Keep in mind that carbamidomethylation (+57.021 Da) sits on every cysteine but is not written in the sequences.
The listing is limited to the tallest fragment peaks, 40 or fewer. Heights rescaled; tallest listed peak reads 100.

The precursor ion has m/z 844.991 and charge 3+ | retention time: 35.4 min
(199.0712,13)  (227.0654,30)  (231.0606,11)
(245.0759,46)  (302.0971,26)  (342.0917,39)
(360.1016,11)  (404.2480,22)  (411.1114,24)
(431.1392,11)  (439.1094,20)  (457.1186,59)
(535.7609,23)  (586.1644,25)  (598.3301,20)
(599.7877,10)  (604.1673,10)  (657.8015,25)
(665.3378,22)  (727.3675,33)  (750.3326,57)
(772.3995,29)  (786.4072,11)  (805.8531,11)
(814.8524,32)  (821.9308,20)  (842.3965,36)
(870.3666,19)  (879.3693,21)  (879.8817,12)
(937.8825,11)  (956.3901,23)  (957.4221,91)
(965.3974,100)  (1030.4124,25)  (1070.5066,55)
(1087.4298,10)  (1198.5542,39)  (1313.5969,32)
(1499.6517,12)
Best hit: EDDDEGDEEGEDGALDDEGHSGIK
Match probability: 0.99
Mods: none | Molecular formula: C98H145N27O52 | Theoretical neutral mass: 2531.9532 Da | Protein match: Ribosome biogenesis protein BOP1 (BOP1, Q14137) | Protein's organism: Homo sapiens
Explained peaks: 227.0654: b2-H2O, 231.0606: DD internal, 245.0759: b2, 302.0971: DEG internal, 342.0917: b3-H2O, 360.1016: b3, 404.2480: y4, 431.1392: EGDE internal, 457.1186: b4-H2O, 535.7609: y10++, 586.1644: b5-H2O, 598.3301: y6, 599.7877: y12++, 604.1673: b5, 727.3675: y7, 750.3326: y15++, 805.8531: y16-H2O++, 814.8524: y16++, 842.3965: y8, 870.3666: y17-H2O++, 879.3693: y17++, 956.3901: y19-H2O++, 957.4221: y9, 965.3974: y19++, 1070.5066: y10, 1087.4298: y21++, 1198.5542: y12, 1313.5969: y13, 1499.6517: y15

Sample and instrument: The origin of the sample is Homo sapiens. Which fragmentation method? HCD.